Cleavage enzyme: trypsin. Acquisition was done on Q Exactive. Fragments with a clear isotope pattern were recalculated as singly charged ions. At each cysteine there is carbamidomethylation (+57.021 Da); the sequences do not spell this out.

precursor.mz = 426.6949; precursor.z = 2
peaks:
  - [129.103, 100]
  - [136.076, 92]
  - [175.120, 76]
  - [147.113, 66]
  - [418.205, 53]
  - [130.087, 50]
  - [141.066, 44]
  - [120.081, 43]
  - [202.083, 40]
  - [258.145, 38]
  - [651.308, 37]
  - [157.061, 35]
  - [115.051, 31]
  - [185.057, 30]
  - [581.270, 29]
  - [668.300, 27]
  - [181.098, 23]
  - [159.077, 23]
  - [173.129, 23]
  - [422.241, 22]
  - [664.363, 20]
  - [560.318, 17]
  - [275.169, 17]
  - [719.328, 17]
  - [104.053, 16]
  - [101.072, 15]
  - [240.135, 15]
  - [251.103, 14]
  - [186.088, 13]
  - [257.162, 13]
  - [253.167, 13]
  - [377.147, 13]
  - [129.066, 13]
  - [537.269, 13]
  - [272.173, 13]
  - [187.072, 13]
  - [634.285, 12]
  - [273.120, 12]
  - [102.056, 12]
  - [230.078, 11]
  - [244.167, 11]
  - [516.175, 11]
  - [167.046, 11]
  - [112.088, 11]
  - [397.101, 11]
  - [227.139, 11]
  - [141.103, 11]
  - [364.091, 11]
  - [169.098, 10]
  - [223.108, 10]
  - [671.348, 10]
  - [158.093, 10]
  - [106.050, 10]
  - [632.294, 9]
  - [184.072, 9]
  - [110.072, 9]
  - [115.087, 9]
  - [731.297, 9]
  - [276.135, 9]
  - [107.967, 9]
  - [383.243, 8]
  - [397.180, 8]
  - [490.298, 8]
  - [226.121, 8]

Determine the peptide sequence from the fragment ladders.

For the precursor at m/z 426.6949 in charge state 2+, the neutral mass is 851.375 Da.

The y ladder begins at 19.018 (water plus a proton) and is read from the C-terminus:
y1 147.113: +128.095 = K
y2 275.169: +128.056 = Q
y3 422.241: +147.072 = F
y4 537.269: +115.028 = D
y5 651.308: +114.039 = N
Delta mass, final y ion to intact peptide (MH+): 201.07 = possibly N + S

These singly charged ions give only part of the sequence: [gap 201.07]NDFQK.

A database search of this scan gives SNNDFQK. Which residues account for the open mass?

SN weighs 201.075, for the gap of 201.07.
Whole peptide: calculated 851.377 Da, measured 851.375.

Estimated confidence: very high, 99%
Assigned peaks: 101.07 immonium Q, 120.08 immonium F, 129.10 y1-H2O+, 130.09 y1-NH3+, 147.11 y1+, 184.07 b2-H2O+, 185.06 b2-NH3+, 202.08 b2+, 257.16 y2-H2O+, 258.15 y2-NH3+, 275.17 y2+, 377.15 internal NDF, 422.24 y3+, 537.27 y4+, 634.29 y5-NH3+, 651.31 y5+